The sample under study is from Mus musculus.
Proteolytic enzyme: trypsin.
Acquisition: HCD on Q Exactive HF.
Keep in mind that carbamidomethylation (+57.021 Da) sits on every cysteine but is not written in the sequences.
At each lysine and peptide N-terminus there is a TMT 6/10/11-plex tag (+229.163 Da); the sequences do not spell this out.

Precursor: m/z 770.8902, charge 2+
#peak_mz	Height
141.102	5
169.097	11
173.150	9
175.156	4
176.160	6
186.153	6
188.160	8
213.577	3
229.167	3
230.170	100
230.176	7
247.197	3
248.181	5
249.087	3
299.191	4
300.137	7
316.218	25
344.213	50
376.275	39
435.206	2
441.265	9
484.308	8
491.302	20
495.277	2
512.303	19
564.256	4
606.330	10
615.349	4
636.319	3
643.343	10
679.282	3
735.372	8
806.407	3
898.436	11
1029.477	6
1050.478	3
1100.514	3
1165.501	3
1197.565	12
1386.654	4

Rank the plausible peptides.
NPAMYEN[Deamidated]DK (secure, 99%)

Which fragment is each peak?
141.102,PA-CO internal
169.097,PA internal
230.170,intact tag
300.137,PAM internal
316.218,a1
344.213,b1
376.275,y1
441.265,b2
484.308,a3
491.302,y2
495.277,b3-NH3
512.303,b3
606.330,y3
615.349,a4
643.343,b4
735.372,y4
806.407,b5
898.436,y5
1029.477,y6
1050.478,b7
1100.514,y7
1165.501,b8
1197.565,y8

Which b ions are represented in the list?
b1, b2, b3, b4, b5, b7 and b8.